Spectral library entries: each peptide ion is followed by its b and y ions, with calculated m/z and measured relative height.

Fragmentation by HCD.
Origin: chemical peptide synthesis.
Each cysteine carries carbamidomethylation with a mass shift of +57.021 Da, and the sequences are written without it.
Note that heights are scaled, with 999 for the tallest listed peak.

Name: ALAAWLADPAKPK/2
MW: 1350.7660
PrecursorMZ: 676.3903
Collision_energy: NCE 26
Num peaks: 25
147.11 72 y1+
185.13 325 b2+
244.17 776 y2+
256.17 611 b3+
327.20 502 b4+
372.26 71 y3+
443.30 14 y4+
513.28 673 b5+
513.29 673 y9++
540.35 999 y5+
548.81 349 y10++
554.81 34 b11++
584.33 683 y11++
626.37 367 b6+
640.87 81 y12++
655.38 362 y6+
697.40 144 b7+
726.41 859 y7+
812.43 353 b8+
839.50 783 y8+
980.52 64 b10+
1025.58 599 y9+
1096.61 174 y10+
1108.61 172 b11+
1167.65 150 y11+

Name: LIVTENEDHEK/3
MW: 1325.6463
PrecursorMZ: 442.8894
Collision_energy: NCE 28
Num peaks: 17
147.11 74 y1+
207.11 20 y3++
227.18 463 b2+
276.16 89 y2+
326.24 27 b3+
386.17 34 y6++
413.21 207 y3+
450.69 152 y7++
501.21 999 y8++
528.24 200 y4+
550.75 923 y9++
607.29 95 y10++
657.28 145 y5+
771.33 577 y6+
900.37 782 y7+
1001.42 800 y8+
1100.49 27 y9+

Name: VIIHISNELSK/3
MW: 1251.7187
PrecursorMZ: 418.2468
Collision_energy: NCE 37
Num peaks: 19
147.11 515 y1+
213.16 169 b2+
232.15 7 b4++
234.14 999 y2+
326.24 7 b3+
347.23 444 y3+
463.30 103 b4+
464.25 883 y8++
476.27 132 y4+
520.79 44 y9++
576.39 28 b5+
590.31 121 y5+
663.42 10 b6+
677.35 888 y6+
777.46 8 b7+
790.43 609 y7+
906.50 8 b8+
927.49 149 y8+
1040.57 6 y9+

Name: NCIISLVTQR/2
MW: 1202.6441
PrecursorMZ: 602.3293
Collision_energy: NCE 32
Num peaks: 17
175.12 76 y1+
275.08 843 b2+
303.18 34 y2+
308.69 2 y5++
388.16 470 b3+
404.23 152 y3+
501.25 31 b4+
503.29 195 y4+
545.31 2 y9++
588.28 6 b5+
616.38 166 y5+
701.37 2 b6+
703.41 855 y6+
816.49 999 y7+
901.48 2 b8+
929.58 474 y8+
1089.61 7 y9+

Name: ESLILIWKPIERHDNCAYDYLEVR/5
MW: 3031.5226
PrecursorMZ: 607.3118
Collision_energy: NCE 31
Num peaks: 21
175.12 215 y1+
217.08 58 b2+
258.66 63 y4++
274.19 503 y2+
330.17 100 b3+
340.19 35 y5++
403.23 999 y3+
443.25 51 b4+
479.24 18 y7++
516.31 708 y4+
556.33 48 b5+
679.38 465 y5+
692.69 22 b17+++
785.39 26 b19+++
794.40 492 y6+
826.41 22 y19+++
864.10 19 y20+++
957.47 349 y7+
1025.48 48 y16++
1038.54 44 b17++
1177.58 87 b19++

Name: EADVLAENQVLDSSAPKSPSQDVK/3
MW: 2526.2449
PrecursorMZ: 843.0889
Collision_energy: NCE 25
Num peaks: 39
147.11 29 y1+
201.09 62 b2+
246.18 137 y2+
316.11 380 b3+
361.21 17 y3+
415.18 323 b4+
489.27 4 y4+
493.27 37 y9++
528.27 197 b5+
528.79 14 y10++
572.30 12 y11++
599.30 78 b6+
615.82 41 y12++
673.33 106 y13++
673.35 106 y6+
728.35 38 b7+
729.88 92 y14++
760.38 45 y7+
779.41 84 y15++
842.39 12 b8+
843.44 351 y16++
888.48 6 y8+
900.46 280 y17++
927.96 6 b18++
964.98 471 y18++
970.45 28 b9+
985.53 137 y9+
1000.50 999 y19++
1056.57 25 y10+
1057.04 606 y20++
1069.52 10 b10+
1106.58 55 y21++
1143.60 22 y11+
1164.09 61 y22++
1199.61 5 y23++
1230.63 41 y12+
1345.66 32 y13+
1458.74 36 y14+
1557.81 11 y15+

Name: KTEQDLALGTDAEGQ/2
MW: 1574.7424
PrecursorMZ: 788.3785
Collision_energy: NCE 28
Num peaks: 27
147.08 581 y1+
204.10 999 y2+
333.14 185 y3+
359.19 31 b3+
404.18 120 y4+
450.25 41 b8++
478.76 54 b9++
487.25 80 b4+
519.20 100 y5+
586.79 89 b11++
602.28 140 b5+
620.25 80 y6+
622.31 79 b12++
677.27 392 y7+
686.83 78 b13++
715.34 385 b14++
715.36 385 b6+
786.40 673 b7+
790.36 371 y8+
861.39 164 y9+
899.48 918 b8+
956.50 164 b9+
1057.55 145 b10+
1172.58 201 b11+
1243.62 201 b12+
1372.66 334 b13+
1429.68 89 b14+

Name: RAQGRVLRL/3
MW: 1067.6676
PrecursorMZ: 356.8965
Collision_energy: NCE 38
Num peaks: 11
132.10 430 y1+
228.15 515 b2+
285.17 751 b5++
288.20 999 y2+
334.70 207 b6++
356.20 271 b3+
391.24 252 b7++
401.29 488 y3+
413.23 660 b4+
456.79 146 y8++
500.36 294 y4+

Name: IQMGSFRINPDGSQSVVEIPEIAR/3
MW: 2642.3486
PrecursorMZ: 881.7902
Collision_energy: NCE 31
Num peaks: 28
175.12 161 y1+
242.15 718 b2+
246.16 50 y2+
293.17 97 y5++
359.24 47 y3+
373.19 40 b3+
585.34 821 y5+
658.82 58 b12++
698.42 318 y6+
766.37 71 b14++
798.92 63 y15++
809.89 94 b15++
820.41 109 b7+
827.46 738 y7+
859.42 66 b16++
926.53 999 y8+
933.50 91 b8+
1025.60 247 y9+
1047.54 362 b9+
1107.58 133 y20++
1112.63 328 y10+
1136.09 244 y21++
1201.61 517 y22++
1259.62 92 b11+
1265.64 82 y23++
1316.64 74 b12+
1384.74 102 y13+
1403.67 87 b13+

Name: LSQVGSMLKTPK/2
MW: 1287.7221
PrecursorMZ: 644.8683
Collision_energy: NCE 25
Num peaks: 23
147.11 127 y1+
201.12 83 b2+
244.17 344 y2+
329.18 372 b3+
345.21 241 y3+
428.25 181 b4+
473.31 55 y4+
480.78 49 y9++
485.27 39 b5+
544.81 461 y10++
572.30 15 b6+
586.39 79 y5+
588.33 596 y11++
703.34 37 b7+
717.43 79 y6+
804.46 147 y7+
816.43 53 b8+
861.49 999 y8+
944.52 69 b9+
960.55 401 y9+
1045.57 220 b10+
1088.61 78 y10+
1175.65 47 y11+

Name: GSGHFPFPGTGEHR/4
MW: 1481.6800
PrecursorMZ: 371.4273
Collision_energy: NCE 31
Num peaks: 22
145.06 41 b2+
156.59 21 y2++
175.12 332 y1+
249.62 75 y4++
251.79 142 y7+++
292.13 44 b6++
300.15 74 y5++
312.18 458 y2+
328.66 116 y6++
339.14 90 b4+
377.19 486 y7++
414.20 92 b8++
450.72 8 y8++
486.21 194 b5+
498.24 413 y4+
499.25 87 y9++
583.26 117 b6+
599.29 337 y5+
656.31 999 y6+
730.33 30 b7+
753.36 99 y7+
900.43 8 y8+

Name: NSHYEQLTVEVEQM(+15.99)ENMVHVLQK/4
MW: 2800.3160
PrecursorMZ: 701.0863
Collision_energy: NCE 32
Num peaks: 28
147.11 338 y1+
275.17 311 y2+
339.14 329 b3+
380.16 175 b6++
388.26 494 y3+
487.22 247 b8++
487.32 229 y4+
502.20 157 b4+
622.81 105 y10++
624.38 641 y5+
631.25 395 b5+
686.84 176 y11++
723.45 200 y6+
751.36 270 y12++
759.31 999 b6+
767.38 106 y19+++
800.89 271 y13++
854.49 92 y7+
865.42 273 y14++
872.39 412 b7+
914.95 222 y15++
968.53 111 y8+
973.44 186 b8+
974.42 153 b16++
1097.58 185 y9+
1201.55 160 b10+
1244.61 141 y10+
1372.67 144 y11+

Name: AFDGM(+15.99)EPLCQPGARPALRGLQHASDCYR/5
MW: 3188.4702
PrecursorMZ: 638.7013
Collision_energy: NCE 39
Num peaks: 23
175.12 621 y1+
219.11 414 b2+
338.18 128 y2+
346.15 29 y8+++
391.16 42 b4+
454.69 100 y7++
498.21 999 y3+
613.24 113 y4+
624.32 45 y16+++
643.33 58 y17+++
675.68 605 y18+++
700.27 393 y5+
718.36 190 y19+++
718.69 240 b20+++
771.31 271 y6+
771.71 803 y20+++
809.40 490 y21+++
822.41 243 y14++
841.75 653 y22+++
884.77 119 y23+++
908.37 107 y7+
1013.01 38 y18++
1206.53 71 y10+